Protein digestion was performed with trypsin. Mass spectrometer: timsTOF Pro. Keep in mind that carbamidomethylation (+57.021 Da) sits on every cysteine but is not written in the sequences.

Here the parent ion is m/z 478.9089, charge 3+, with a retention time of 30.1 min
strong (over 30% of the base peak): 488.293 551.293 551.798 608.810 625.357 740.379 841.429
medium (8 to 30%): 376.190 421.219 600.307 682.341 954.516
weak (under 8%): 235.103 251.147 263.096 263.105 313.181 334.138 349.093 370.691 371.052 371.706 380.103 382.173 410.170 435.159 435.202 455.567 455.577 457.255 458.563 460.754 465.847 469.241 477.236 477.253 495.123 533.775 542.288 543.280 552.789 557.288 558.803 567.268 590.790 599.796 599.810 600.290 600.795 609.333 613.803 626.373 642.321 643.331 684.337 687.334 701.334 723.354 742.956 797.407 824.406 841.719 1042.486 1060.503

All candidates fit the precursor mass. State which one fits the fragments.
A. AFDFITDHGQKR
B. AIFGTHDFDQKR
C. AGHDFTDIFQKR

Answer: A

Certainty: 99%
Fragment ions: 263.105: FD internal; 313.181: y5++; 334.138: b3+; 370.691: y6++; 376.190: DFI internal; 410.170: FDF internal; 421.219: y7++; 469.241: y8-NH3++; 477.236: DFIT internal; 488.293: y4+; 542.288: y9-H2O++; 551.293: y9++; 551.798: y9++ iso1; 599.796: y10-H2O++; 600.290: y10-NH3++; 600.795: y10-NH3++ iso1; 608.810: y10++; 625.357: y5+; 682.341: y11++; 723.354: y6-NH3+; 740.379: y6+; 824.406: y7-NH3+; 841.429: y7+; 954.516: y8+